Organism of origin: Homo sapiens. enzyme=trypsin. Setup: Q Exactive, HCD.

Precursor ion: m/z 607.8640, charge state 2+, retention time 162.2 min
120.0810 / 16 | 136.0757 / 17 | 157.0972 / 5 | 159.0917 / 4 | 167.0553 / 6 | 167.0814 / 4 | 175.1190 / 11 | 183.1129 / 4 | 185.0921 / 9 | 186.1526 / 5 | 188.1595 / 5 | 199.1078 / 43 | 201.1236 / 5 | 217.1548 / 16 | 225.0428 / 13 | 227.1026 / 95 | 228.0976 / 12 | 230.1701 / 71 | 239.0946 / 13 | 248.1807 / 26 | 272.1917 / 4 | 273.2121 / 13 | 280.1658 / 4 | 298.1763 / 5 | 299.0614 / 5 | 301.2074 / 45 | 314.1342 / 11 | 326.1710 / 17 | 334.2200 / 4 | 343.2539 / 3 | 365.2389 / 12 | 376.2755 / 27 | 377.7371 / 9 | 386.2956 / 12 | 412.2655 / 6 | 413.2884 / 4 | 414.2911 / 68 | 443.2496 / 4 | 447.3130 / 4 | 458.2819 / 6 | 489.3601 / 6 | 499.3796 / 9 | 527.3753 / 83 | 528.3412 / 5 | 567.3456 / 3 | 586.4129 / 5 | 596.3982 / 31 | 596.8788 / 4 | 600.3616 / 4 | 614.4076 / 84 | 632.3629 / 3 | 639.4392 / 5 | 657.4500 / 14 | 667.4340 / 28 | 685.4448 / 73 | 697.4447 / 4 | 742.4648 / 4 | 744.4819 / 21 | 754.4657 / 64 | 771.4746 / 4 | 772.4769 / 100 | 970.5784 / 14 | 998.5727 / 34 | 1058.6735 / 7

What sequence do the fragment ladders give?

Precursor m/z = 607.8640, charge = 2+, neutral mass = 1213.713 Da.

b series from the N-terminal end, starting value H+ (1.007):
b1 301.2074: +300.2001 = A with the terminal +229.16
b2 414.2911: +113.0837 = L/I
b3 527.3753: +113.0842 = L/I
b4 614.4076: +87.0323 = S
b5 685.4448: +71.0372 = A
b6 772.4769: +87.0321 = S
b8 998.5727: +226.0958 = a mass that would fit E + P
Going from the last b ion to the whole peptide (MH+ minus water): 198.14 = perhaps V + V

Putting the steps together: (+229.16)-ALLSAS[gap 226.0958][gap 198.14]. This is not a full sequence. L = Leu or Ile.

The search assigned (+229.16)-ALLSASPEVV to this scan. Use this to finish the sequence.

- PE: calculated 226.095, observed 226.0958
- VV: calculated 198.137, observed 198.14
Total: 1213.712 Da calculated, 1213.713 Da from the precursor.

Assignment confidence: high
Fragment ions: 772.4769 (b6), 227.1026 (internal PE), 614.4076 (b4), 527.3753 (b3), 685.4448 (b5), 230.1701 (tag ion), 414.2911 (b2), 754.4657 (b6-H2O), 301.2074 (b1), 199.1078 (internal PE-CO), 998.5727 (b8), 596.3982 (b4-H2O), 667.4340 (b5-H2O), 744.4819 (a6), 326.1710 (internal PEV), 217.1548 (y2), 657.4500 (a5), 970.5784 (a8), 273.2121 (a1), 386.2956 (a2), 314.1342 (internal SPE), 185.0921 (internal SP), 499.3796 (a3), 586.4129 (a4), 201.1236 (internal LS), 157.0972 (internal SP-CO), 183.1129 (internal LS-H2O), 443.2496 (y4), 167.0814 (internal SP-H2O)